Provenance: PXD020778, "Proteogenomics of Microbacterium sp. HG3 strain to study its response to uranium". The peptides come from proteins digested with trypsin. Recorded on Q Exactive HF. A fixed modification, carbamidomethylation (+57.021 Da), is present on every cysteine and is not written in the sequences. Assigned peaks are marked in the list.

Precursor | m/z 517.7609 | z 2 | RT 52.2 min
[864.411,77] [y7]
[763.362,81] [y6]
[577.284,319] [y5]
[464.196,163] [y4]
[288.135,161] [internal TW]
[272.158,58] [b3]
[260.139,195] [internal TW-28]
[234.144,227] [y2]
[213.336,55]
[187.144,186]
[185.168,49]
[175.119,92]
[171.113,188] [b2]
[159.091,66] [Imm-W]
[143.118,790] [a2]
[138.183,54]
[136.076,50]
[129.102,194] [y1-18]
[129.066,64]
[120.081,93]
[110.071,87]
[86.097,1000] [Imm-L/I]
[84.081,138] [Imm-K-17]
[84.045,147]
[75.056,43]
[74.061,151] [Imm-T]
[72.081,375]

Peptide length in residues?
Peptide length = 9 residues.

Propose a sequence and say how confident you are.
GITWIDDSK [secure]

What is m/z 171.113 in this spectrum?
mz=171.113; ion=b2; description=the first 2 residues (GI), charge 1+

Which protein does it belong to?
UDP-N-acetylmuramoylalanine--D-glutamate ligase (murD, A0AAJ5VDN7, Microbacterium maritypicum), residues 362 to 370.

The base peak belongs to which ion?
m/z: 86.097 | Ion: Imm-L/I | Description: the immonium ion of leucine or isoleucine